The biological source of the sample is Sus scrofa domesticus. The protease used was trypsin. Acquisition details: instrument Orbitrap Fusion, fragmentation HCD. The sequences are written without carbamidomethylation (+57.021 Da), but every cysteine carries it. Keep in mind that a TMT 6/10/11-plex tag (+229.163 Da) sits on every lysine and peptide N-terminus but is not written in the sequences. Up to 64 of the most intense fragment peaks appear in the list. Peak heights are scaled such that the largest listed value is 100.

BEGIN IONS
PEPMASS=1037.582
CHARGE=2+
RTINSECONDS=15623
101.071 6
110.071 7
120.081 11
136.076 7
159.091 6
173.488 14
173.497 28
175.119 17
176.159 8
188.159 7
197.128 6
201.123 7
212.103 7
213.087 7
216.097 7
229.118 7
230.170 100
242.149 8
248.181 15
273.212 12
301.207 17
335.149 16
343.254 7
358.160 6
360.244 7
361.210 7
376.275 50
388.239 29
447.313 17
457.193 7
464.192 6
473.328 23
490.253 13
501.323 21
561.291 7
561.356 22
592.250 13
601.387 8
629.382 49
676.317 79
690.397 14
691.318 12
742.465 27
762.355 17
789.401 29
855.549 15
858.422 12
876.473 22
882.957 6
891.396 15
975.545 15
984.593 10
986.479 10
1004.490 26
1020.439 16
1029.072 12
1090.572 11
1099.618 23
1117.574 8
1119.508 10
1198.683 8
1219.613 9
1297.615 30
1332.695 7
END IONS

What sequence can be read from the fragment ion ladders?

The precursor ion at m/z 1037.582 carries charge 2+, so its neutral mass is 2073.149 Da.

y series from the C-terminal end, starting value H2O + H+ (19.018):
y1 376.275: +357.257 = K(+229.16)
y2 447.313: +71.038 = A
y3 561.356: +114.043 = N
y4 690.397: +129.041 = E
y5 876.473: +186.076 = W
y6 975.545: +99.072 = V
y7 1090.572: +115.027 = D
y8 1219.613: +129.041 = E
y9 1332.695: +113.082 = L/I
Remainder from the last y ion to MH+: 741.46 = a gap, left open

b series, read from the N-terminus, beginning at a proton (1.007):
b1 301.207: +300.200 = A with the terminal +229.16
b2 388.239: +87.032 = S
b3 501.323: +113.084 = L/I
b4 629.382: +128.059 = Q
b5 742.465: +113.083 = L/I
b6 855.549: +113.084 = L/I
b7 984.593: +129.044 = E
b8 1099.618: +115.025 = D
b9 1198.683: +99.065 = V

For the matched peptide, ASLQLLEDVWENAK, the calculated mass is 2073.151 Da. The steps do not tell L from I, so the letters chosen there are not shown by the ladders.

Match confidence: very strong
Fragment annotation:
- immonium Q, 101.071
- immonium W, 159.091
- internal SL, 201.123
- whole tag, 230.170
- internal LQ, 242.149
- a1, 273.212
- b1, 301.207
- internal LED, 358.160
- a2, 360.244
- y1, 376.275
- b2, 388.239
- y2, 447.313
- a3, 473.328
- b3, 501.323
- y3, 561.356
- a4, 601.387
- b4, 629.382
- y4, 690.397
- b5, 742.465
- b6, 855.549
- y5, 876.473
- y6, 975.545
- b7, 984.593
- precursor-NH3^2, 1029.072
- y7, 1090.572
- b8, 1099.618
- b9, 1198.683
- y8, 1219.613
- y9, 1332.695